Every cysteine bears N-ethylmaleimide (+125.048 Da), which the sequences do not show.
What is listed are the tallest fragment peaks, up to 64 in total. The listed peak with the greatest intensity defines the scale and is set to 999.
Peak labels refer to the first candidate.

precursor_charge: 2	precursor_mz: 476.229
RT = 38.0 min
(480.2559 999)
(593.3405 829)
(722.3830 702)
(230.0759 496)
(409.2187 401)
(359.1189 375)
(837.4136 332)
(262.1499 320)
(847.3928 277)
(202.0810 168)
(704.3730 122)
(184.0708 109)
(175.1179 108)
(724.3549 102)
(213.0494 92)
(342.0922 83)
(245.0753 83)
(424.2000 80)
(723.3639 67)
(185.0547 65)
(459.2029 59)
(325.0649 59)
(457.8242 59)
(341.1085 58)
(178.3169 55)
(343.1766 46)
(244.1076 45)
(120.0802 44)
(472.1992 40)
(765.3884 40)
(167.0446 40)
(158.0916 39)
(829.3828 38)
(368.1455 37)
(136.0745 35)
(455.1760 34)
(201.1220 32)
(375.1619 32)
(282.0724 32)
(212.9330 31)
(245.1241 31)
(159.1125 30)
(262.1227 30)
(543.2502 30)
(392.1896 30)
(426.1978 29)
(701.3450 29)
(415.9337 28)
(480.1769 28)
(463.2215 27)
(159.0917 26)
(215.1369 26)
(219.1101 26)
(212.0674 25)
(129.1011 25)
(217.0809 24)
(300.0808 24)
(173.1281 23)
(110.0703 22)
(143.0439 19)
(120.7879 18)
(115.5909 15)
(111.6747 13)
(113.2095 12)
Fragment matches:
| m/z | ion |
|---|---|
| 120.0802 | imm(F) |
| 158.0916 | y1-NH3 |
| 175.1179 | y1 |
| 202.0810 | a2 |
| 212.0674 | b2-H2O |
| 213.0494 | b2-NH3 |
| 217.0809 | internal DE-CO |
| 219.1101 | internal AF |
| 230.0759 | b2 |
| 245.0753 | internal DE |
| 245.1241 | y2-NH3 |
| 262.1499 | y2 |
| 341.1085 | b3-H2O |
| 342.0922 | b3-NH3 |
| 359.1189 | b3 |
| 392.1896 | y3-NH3 |
| 409.2187 | y3 |
| 455.1760 | b4-NH3 |
| 463.2215 | y4-NH3 |
| 472.1992 | b4 |
| 480.2559 | y4 |
| 593.3405 | y5 |
| 704.3730 | y6-H2O |
| 722.3830 | y6 |
| 837.4136 | y7 |
Call: NDELAFSR (0.99)
Monoisotopic mass: 950.4458 Da
Explained intensity: 76%
Cleavages seen: 7 of 7

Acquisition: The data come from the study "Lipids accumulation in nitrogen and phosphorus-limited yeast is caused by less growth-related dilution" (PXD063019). The study covers Yarrowia lipolytica and Rhodotorula toruloides. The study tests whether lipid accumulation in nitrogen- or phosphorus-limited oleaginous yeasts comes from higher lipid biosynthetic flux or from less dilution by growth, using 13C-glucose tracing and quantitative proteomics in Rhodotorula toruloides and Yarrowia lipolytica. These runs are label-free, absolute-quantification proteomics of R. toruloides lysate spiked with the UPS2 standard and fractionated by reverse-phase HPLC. Sample details: strain: IFO0880; material: cells; method: label-free data-dependent acquisition, Orbitrap Fusion Lumos. Enzyme: trypsin. For these spectra the fragmentation method was HCD.